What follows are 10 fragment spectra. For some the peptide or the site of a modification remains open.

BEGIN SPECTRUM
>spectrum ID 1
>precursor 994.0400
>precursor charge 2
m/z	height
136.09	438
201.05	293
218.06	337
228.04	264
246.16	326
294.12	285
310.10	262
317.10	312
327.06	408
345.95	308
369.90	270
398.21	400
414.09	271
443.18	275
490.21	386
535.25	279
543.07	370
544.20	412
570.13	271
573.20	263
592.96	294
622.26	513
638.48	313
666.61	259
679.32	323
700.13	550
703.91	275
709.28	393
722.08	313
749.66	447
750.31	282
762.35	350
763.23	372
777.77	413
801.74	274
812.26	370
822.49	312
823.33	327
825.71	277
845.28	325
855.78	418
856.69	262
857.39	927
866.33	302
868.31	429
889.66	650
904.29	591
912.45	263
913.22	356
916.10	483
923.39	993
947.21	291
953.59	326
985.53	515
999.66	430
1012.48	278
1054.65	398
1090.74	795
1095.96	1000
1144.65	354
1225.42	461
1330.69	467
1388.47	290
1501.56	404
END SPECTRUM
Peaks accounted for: 246.16 -> y2 +VK, 317.10 -> y3 +A, 1144.65 -> y11, 573.20 -> y11^2, 622.26 -> y12^2 +V, 1330.69 -> y13 +S, 228.04 -> y2-H2O, 535.25 -> y10-H2O^2, 544.20 -> b5 or y5
Ranking:
1) TIAEEISVGNNTTINLAVK (60%)

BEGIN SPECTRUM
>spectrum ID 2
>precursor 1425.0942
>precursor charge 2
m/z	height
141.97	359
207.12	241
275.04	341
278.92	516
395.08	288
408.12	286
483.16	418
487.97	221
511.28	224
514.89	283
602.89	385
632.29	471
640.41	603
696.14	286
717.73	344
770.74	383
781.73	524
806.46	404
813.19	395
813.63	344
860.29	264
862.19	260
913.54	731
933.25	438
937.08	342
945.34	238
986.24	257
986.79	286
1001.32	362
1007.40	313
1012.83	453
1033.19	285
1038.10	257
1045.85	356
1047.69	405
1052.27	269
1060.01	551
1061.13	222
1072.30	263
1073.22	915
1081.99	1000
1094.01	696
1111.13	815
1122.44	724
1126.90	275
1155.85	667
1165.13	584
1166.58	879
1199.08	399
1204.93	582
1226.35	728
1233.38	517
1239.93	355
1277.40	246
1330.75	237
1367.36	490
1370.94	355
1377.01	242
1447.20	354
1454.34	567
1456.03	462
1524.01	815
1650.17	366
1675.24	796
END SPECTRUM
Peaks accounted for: nothing assigned
Ranking: no reliable match

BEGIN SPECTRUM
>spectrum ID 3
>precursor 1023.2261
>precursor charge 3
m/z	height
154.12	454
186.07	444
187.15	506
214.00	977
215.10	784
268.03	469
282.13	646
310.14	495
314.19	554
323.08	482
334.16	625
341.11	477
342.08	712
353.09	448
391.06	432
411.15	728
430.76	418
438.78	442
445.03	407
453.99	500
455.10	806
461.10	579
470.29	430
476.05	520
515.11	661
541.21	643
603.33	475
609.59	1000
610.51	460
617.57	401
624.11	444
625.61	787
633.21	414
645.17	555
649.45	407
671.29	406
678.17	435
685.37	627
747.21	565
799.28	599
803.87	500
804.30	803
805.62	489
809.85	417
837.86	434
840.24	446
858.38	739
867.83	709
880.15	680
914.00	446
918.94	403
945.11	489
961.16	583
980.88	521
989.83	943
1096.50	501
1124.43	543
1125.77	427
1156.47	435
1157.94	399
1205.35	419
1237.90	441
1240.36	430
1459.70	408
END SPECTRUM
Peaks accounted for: nothing assigned
Ranking: no peptide assigned

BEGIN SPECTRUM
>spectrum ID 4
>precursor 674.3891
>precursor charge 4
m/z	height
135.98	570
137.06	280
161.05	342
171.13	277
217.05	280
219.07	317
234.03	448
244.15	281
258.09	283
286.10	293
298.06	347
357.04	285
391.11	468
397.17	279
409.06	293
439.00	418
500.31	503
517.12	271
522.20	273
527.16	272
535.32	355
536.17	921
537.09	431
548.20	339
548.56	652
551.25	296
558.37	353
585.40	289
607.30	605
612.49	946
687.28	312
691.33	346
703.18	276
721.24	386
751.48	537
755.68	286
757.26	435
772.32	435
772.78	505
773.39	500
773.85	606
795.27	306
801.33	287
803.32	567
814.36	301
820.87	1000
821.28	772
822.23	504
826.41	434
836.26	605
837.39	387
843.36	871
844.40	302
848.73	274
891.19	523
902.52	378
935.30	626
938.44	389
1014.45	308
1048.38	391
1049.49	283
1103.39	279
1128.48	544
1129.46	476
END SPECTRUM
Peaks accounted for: nothing assigned
Ranking: no peptide assigned

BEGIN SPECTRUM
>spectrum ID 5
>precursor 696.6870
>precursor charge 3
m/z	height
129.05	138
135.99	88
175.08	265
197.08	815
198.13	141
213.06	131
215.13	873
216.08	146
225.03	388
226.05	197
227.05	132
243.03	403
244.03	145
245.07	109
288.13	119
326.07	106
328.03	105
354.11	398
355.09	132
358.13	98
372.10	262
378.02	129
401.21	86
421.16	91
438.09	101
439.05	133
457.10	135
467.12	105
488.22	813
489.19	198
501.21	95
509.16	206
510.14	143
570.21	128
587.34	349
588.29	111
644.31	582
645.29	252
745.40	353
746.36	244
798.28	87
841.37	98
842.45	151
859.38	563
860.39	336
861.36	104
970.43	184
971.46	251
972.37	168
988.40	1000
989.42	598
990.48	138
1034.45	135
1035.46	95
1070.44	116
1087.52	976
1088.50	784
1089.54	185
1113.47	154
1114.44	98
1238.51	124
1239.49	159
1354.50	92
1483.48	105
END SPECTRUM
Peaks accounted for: nothing assigned
Ranking: none found

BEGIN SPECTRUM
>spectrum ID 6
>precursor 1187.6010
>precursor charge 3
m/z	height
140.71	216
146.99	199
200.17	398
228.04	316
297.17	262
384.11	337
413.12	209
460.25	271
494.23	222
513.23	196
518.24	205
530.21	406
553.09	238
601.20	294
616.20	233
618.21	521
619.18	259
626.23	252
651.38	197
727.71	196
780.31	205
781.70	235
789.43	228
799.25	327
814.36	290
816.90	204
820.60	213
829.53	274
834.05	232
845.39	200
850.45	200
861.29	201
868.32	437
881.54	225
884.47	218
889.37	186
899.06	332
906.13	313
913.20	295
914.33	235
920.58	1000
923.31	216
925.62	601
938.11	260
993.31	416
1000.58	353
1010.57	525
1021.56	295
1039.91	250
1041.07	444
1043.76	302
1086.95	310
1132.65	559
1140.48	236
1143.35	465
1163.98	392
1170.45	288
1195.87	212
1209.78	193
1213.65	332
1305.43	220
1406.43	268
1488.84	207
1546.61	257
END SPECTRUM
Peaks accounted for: nothing assigned
Ranking: unknown

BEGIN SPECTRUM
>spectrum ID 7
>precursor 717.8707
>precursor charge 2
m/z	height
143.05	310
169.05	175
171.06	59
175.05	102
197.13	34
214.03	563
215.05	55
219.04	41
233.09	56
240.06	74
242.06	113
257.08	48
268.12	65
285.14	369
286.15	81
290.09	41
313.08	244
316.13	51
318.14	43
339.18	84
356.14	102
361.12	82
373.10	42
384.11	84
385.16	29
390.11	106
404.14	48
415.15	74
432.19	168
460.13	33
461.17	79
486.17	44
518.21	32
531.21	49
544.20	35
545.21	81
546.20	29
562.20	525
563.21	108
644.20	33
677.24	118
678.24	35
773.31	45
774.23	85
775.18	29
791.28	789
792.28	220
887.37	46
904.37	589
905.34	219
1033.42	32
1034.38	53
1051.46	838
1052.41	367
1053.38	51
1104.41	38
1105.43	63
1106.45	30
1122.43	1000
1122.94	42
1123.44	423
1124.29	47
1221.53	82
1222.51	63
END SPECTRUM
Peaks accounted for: nothing assigned
Ranking: unknown

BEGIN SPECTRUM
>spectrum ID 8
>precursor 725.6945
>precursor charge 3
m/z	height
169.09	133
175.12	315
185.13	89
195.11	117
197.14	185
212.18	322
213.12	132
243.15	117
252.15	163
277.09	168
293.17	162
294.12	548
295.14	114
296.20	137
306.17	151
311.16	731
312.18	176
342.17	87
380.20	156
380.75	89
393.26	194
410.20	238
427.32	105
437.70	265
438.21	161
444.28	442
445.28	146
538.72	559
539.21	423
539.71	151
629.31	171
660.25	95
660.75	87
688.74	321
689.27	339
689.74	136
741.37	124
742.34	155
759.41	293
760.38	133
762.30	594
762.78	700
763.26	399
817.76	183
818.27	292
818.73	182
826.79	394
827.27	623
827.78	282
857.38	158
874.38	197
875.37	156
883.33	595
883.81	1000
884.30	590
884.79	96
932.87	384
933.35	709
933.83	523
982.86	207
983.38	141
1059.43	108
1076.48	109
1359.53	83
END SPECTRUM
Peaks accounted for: nothing assigned
Ranking: unidentified

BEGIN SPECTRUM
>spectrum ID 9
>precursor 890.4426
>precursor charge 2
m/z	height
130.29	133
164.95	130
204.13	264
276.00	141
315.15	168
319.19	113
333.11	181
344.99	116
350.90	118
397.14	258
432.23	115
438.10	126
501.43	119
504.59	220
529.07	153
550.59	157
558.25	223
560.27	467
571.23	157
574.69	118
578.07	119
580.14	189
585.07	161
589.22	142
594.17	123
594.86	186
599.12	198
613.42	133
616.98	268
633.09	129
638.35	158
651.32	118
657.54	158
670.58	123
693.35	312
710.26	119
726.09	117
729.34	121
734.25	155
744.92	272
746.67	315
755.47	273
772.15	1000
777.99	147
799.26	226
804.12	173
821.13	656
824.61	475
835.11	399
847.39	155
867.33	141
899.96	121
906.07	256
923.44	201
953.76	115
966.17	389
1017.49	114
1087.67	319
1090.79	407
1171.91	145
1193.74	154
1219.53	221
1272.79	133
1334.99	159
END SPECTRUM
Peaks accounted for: nothing assigned
Ranking: no reliable match

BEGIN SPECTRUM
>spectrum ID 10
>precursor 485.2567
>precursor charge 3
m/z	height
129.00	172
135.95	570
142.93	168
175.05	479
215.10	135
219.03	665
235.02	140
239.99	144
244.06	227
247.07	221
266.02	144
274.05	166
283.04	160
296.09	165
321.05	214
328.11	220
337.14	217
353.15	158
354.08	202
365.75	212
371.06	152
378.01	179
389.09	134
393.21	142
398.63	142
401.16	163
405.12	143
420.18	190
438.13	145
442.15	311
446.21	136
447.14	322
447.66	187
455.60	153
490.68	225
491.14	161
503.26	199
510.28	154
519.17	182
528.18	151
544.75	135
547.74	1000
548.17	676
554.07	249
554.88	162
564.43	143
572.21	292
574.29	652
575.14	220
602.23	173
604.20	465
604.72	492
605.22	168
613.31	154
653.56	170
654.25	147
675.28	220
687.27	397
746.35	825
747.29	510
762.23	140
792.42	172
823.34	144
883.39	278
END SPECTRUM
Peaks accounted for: nothing assigned
Ranking: unidentified

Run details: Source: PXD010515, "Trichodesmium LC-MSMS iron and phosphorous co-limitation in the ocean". This one is from Trichodesmium erythraeum IMS101. Sample details: strain: IMS101. The peptides result from digestion with trypsin. Acquisition instrument: Orbitrap Fusion. MS2 resolution: low (0.5 m/z tolerance).